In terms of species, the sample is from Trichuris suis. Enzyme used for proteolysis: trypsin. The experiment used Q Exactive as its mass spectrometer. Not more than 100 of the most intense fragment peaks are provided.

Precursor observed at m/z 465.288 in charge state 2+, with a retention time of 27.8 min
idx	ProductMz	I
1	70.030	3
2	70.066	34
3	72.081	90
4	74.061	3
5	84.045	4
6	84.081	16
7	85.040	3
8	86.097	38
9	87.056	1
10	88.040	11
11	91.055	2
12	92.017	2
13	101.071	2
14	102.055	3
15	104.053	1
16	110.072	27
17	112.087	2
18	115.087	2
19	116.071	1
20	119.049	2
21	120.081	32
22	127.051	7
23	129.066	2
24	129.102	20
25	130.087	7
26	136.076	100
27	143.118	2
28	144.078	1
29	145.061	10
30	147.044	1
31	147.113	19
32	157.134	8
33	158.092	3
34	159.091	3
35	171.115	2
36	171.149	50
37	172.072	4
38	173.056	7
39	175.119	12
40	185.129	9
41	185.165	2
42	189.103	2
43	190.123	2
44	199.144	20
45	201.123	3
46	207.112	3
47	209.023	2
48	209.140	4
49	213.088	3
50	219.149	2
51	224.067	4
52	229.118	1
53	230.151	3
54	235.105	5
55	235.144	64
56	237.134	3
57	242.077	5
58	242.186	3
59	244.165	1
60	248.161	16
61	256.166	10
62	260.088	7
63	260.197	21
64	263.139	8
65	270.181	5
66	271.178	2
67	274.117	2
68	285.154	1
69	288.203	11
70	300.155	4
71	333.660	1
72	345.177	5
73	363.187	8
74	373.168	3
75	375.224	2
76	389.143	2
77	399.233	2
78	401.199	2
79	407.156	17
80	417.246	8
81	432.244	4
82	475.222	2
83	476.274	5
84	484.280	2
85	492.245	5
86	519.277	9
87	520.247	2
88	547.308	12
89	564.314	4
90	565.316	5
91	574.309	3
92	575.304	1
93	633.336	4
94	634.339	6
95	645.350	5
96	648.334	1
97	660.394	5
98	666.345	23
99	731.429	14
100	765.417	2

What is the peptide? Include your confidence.
VVAIALDTK
Assignment confidence: 99%
Could also be: none found

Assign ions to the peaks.
147.113 y1 | 248.161 y2 | 363.187 y3 | 476.274 y4 | 547.308 y5 | 660.394 y6 | 731.429 y7 | 199.144 b2 | 270.181 b3 | 129.102 y1-H2O | 130.087 y1-NH3 | 230.151 y2-H2O | 345.177 y3-H2O | 171.149 a2 | 242.186 a3 | 256.166 int AIA | 300.155 int ALD | 72.081 immonium V | 74.061 immonium T | 84.081 immonium K-NH3 | 86.097 immonium L/I | 88.040 immonium D
Another precursor seems to contribute: YVFSGDIK, 2+, precursor 464.74. Ions: 260.197 y2 | 263.139 b2 | 375.224 y3 | 432.244 y4 | 519.277 y5 | 666.345 y6 | 765.417 y7